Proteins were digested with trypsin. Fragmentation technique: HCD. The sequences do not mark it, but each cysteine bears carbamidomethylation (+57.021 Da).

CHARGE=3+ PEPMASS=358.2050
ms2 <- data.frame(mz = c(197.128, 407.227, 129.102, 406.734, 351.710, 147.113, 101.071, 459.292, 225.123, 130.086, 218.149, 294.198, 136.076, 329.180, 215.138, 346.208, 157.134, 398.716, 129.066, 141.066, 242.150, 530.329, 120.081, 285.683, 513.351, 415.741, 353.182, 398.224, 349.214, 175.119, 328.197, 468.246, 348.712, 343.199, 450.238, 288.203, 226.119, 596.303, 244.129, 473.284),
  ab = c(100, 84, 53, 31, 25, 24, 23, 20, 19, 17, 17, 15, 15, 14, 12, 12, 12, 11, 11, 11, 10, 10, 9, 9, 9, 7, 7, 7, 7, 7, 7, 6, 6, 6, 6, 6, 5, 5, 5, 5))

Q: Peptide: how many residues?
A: 9 residues.

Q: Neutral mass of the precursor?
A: 1071.593 Da, obtained as 3 × (m/z − 1.00728).

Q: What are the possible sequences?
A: ELQDKLQAK (99%)

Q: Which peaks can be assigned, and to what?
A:
101.071,immonium Q
129.102,y1-H2O
130.086,y1-NH3
147.113,y1
215.138,a2
218.149,y2
225.123,b2-H2O
242.150,LQ internal
244.129,DK internal
285.683,y5-NH3^2
294.198,y5^2
328.197,y3-H2O
329.180,y3-NH3
343.199,a3
346.208,y3
351.710,y6^2
353.182,b3-H2O
406.734,y7-H2O^2
407.227,y7-NH3^2
415.741,y7^2
459.292,y4
596.303,b5-H2O

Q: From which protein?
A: Ankycorbin (RAI14, Q9P0K7), residues 365 to 373.